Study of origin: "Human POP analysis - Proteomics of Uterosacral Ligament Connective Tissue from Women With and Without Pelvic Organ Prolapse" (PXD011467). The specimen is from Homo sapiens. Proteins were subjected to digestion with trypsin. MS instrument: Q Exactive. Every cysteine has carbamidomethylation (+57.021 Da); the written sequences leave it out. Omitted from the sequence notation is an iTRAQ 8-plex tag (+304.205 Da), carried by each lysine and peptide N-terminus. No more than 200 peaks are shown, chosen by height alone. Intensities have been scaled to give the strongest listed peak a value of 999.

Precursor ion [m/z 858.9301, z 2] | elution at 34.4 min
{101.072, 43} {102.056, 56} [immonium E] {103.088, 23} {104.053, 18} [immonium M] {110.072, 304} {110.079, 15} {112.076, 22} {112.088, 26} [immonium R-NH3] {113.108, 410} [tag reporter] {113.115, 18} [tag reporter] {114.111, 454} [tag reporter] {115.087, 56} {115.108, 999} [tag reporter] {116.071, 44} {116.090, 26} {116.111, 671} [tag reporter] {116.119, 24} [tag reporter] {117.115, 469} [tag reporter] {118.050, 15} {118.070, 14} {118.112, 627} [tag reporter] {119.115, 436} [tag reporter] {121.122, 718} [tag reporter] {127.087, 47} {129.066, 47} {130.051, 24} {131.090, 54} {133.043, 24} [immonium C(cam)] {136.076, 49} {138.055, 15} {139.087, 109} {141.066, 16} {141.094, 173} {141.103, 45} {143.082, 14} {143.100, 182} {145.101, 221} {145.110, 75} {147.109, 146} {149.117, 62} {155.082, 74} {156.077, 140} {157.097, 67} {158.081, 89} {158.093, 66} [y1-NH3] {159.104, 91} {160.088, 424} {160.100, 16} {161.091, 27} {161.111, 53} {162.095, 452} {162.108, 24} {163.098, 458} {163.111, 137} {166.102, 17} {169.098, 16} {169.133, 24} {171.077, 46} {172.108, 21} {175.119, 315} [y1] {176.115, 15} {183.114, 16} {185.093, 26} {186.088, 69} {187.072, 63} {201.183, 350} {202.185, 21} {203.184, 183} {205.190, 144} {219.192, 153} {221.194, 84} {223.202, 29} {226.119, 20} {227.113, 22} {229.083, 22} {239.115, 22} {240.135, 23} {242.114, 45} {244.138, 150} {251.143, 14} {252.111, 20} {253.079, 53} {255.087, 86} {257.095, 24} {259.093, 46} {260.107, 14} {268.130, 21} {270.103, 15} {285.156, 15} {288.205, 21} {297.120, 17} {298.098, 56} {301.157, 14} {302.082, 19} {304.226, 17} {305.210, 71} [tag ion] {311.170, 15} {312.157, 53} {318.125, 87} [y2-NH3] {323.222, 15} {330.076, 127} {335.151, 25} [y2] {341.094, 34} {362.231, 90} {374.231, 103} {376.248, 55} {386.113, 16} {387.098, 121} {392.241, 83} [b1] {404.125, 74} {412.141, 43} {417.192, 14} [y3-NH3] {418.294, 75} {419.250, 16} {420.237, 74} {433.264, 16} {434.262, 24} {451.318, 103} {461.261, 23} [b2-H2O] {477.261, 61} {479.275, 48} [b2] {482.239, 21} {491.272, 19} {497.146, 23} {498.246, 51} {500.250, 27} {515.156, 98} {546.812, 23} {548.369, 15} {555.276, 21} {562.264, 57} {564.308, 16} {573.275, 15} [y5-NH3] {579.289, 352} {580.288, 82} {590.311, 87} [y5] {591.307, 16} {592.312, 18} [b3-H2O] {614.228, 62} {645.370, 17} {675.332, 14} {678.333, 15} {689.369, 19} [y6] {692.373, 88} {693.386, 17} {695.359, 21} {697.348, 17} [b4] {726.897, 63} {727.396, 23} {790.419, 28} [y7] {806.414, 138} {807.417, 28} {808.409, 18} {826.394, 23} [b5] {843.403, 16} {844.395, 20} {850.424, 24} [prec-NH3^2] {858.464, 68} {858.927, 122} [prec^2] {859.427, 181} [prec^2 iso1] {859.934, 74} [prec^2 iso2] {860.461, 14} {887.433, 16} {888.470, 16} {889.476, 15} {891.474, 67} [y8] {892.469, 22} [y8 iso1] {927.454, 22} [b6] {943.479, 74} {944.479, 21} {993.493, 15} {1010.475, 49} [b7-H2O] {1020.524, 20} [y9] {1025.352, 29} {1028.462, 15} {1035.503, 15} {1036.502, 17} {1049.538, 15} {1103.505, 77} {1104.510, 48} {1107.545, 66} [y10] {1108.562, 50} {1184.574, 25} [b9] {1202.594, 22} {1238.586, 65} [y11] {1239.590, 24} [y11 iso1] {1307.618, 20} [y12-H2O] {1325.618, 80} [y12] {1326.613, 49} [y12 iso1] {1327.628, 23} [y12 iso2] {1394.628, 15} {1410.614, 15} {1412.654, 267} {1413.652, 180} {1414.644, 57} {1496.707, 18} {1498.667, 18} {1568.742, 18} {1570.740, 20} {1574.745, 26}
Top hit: SSMSETTVGVVCR - probable
PTMs: only the fixed ones
Calculated monoisotopic mass: 1715.8489 Da
Precursor mass error: -1.9 ppm
Explained intensity: 42%
Bonds covered: 11 of 12
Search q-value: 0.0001
From protein: Scavenger receptor cysteine-rich type 1 protein M130 (CD163, Q86VB7)
Protein positions: 853-865